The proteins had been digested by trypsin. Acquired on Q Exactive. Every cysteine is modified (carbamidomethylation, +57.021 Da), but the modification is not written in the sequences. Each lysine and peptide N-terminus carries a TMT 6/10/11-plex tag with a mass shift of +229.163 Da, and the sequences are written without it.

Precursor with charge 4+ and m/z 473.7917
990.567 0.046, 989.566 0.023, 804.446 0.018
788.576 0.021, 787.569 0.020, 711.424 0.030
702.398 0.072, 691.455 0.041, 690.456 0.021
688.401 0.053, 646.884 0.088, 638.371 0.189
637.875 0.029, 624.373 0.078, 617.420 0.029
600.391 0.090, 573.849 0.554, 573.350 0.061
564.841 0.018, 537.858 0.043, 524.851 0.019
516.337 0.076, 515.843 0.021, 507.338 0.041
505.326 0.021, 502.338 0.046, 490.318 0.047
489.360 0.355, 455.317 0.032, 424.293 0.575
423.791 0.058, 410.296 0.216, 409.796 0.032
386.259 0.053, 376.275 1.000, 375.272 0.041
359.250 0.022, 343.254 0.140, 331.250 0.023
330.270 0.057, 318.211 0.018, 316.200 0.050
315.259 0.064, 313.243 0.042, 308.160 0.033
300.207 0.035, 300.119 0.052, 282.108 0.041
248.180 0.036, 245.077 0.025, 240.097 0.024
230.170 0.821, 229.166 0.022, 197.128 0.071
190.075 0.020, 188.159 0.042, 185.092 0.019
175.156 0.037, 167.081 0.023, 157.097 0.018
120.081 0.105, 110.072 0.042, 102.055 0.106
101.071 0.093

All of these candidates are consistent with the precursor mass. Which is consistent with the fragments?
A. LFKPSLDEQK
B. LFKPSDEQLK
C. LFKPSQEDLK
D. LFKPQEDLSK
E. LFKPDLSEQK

B fits best. Matched b and y ions stand at 5 for A, 10 for B, 7 for C, 4 for D and 4 for E.

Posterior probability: 99%
Marked peaks: y(1) = 376.275, whole tag = 230.170, b(3)(2+) = 424.293, b(6)(2+) = 573.849, y(2) = 489.360, b(7)(2+) = 638.371, b(1) = 343.254, imm E = 102.055, imm F = 120.081, imm Q = 101.071, y(3)-NH3 = 600.391, b(5)(2+) = 516.337, b(8)(2+) = 702.398, a(1) = 315.259, int(PSD) = 300.119, b(2) = 490.318, int(PSD-H2O) = 282.108, int(KP) = 455.317, y(3) = 617.420, int(DE) = 245.077, int(PS-H2O) = 167.081, y(1)-NH3 = 359.250, int(PS) = 185.092, int(PS-CO) = 157.097, b(6)-H2O(2+) = 564.841